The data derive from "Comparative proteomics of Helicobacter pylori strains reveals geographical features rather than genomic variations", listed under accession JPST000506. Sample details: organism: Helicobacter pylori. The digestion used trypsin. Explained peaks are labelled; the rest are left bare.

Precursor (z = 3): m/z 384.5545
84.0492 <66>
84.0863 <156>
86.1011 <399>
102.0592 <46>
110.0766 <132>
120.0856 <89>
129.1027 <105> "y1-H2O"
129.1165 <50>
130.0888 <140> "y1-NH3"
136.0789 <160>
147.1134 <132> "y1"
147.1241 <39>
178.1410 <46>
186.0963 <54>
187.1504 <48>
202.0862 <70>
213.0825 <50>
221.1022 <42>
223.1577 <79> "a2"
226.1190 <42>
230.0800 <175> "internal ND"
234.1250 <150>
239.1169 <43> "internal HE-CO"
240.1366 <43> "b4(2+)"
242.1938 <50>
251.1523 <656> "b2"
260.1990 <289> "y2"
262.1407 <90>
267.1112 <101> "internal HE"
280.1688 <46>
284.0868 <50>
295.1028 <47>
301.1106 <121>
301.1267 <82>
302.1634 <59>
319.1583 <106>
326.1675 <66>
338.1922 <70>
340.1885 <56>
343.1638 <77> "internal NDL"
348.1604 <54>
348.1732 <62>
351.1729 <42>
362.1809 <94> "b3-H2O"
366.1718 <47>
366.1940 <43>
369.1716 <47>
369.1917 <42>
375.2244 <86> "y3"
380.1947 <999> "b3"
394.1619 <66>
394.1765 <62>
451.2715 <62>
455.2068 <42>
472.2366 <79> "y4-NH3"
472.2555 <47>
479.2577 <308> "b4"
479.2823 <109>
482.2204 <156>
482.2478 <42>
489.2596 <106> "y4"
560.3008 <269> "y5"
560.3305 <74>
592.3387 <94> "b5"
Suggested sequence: LHEVLANDLK [secure]
Chemical formula: C51H86N14O16
Calculated monoisotopic mass: 1150.6346 Da
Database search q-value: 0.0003
Observed mass: 1150.642 Da
Order not shown by the fragments: L1-H2